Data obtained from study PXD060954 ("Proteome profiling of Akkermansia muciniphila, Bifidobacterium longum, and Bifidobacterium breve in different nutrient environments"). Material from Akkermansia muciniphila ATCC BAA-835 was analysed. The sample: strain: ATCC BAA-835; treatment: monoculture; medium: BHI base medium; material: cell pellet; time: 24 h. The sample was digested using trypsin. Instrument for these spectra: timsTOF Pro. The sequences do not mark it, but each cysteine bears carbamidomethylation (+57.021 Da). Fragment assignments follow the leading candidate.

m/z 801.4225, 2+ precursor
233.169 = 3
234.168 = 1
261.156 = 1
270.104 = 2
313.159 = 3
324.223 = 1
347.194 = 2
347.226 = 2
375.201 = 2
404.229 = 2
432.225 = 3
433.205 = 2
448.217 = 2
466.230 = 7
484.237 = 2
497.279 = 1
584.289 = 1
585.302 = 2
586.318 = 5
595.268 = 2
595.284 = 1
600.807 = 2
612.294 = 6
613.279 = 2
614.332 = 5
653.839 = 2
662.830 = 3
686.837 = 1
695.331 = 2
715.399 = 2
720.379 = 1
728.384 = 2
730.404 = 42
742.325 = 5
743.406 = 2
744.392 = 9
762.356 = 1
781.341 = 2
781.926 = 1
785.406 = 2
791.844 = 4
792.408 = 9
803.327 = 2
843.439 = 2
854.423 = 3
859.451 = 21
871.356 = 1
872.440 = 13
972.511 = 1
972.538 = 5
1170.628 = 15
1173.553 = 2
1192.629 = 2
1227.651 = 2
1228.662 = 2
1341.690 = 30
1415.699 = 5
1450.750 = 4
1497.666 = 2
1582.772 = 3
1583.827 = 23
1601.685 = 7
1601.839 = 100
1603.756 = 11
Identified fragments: a2 at 233.169; b2 at 261.156; y3 at 347.226; b3 at 375.201; a4 at 404.229; b4 at 432.225; y13 2+ at 614.332; y14-NH3 2+ at 662.830; y8 at 730.404; b7 at 743.406; prec-H2O 2+ at 792.408; b8-H2O at 854.423; y9 at 859.451; b8 at 872.440; y10 at 972.538; y12 at 1170.628; y13 at 1227.651; y13 isotope at 1228.662; y14 at 1341.690; prec at 1601.839
Best hit: FINGPTLEPGGTATVK (90%)
Monoisotopic mass: 1600.8461 Da | Precursor mass error: -9.7 ppm | From protein: Alpha-1,3-galactosidase B (glaB, B2UNU8) | Position in protein: 560-575 | Protein's organism: Akkermansia muciniphila | Precursor neutral mass: 1600.830 Da | Residues whose order the peaks leave open: F1-I2, P5-T6, P9-A13, T14-K16